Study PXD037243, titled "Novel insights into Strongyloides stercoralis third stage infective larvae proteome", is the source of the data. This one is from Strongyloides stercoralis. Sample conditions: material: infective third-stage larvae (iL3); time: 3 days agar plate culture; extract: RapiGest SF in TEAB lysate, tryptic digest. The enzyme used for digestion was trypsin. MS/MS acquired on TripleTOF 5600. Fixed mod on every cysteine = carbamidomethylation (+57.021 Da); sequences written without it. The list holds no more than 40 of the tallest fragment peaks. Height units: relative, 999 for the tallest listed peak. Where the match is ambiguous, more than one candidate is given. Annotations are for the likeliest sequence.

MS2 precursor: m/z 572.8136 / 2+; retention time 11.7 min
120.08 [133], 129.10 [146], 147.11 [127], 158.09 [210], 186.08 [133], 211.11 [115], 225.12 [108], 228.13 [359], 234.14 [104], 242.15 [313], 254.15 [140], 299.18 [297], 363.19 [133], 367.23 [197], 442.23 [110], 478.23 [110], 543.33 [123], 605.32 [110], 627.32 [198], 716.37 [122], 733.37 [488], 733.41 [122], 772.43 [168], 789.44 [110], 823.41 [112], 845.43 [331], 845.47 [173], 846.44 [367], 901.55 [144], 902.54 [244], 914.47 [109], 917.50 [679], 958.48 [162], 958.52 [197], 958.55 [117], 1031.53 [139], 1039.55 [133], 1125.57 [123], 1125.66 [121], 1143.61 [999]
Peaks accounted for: 917.50 (y8) | 733.37 (y6) | 846.44 (y7) | 228.13 (b2) | 299.18 (b3) | 129.10 (y1-H2O) | 1031.53 (y9) | 363.19 (y3) | 147.11 (y1) | 211.11 (b2-NH3) | 442.23 (int(AIQE)) | 605.32 (y5) | 234.14 (y2)
Candidate: LNAIQELESK
Conf.: 0.99
Modified residues: none
Source protein: Major antigen (A0A0K0ES28)
Residues: 1550-1559
Species: Strongyloides stercoralis
Precursor neutral mass: 1143.613 Da
Residues the ladder does not order: E6-L7